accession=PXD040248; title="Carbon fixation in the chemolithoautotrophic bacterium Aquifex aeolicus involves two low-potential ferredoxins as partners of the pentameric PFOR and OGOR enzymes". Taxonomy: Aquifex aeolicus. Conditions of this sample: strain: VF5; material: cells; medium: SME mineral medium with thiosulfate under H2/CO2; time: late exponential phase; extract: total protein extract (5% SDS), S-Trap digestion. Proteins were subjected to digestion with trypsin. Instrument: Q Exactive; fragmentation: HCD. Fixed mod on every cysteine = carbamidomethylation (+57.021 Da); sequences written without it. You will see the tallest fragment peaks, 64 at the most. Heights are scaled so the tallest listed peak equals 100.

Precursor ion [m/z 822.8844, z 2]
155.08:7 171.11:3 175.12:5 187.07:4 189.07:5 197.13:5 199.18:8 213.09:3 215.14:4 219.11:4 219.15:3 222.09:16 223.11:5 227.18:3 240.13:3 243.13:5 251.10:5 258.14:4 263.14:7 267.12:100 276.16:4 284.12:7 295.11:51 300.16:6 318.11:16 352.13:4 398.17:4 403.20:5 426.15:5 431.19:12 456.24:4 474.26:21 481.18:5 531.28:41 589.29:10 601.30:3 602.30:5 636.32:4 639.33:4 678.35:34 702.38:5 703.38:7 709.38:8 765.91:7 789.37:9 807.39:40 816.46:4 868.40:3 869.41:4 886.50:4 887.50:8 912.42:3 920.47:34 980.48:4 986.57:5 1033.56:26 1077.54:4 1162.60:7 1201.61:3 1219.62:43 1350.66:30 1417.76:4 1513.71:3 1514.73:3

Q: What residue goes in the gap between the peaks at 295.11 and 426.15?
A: The residue mass of methionine (M) is 131.04, which matches the gap of 131.04.

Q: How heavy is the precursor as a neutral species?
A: 1643.754 Da, obtained as 2 × (m/z − 1.00728).

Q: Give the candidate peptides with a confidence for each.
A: MYMGELIEFGPTEK (prob. 0.99)

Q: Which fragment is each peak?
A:
mz,ion
155.08,int GP
187.07,int GE
189.07,int MG
199.18,int LI-CO
215.14,int EL-CO
227.18,int LI
243.13,int EL
258.14,y2-H2O
267.12,a2
276.16,y2
295.11,b2
300.16,int GEL
318.11,int MGE
352.13,int YMG
403.20,int FGPT
426.15,b3
431.19,int MGEL
456.24,y4-H2O
474.26,y4
481.18,int YMGE
531.28,y5
678.35,y6
789.37,y7-H2O
807.39,y7
920.47,y8
1033.56,y9
1162.60,y10
1201.61,y11-H2O
1219.62,y11
1350.66,y12

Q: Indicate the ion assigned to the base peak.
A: The peak at m/z 267.12 belongs to a2, i.e. the first 2 residues (MY), charge 1+, minus CO.

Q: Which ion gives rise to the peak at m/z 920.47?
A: The signal at m/z 920.47 corresponds to y8, namely the last 8 residues (IEFGPTEK), charge 1+.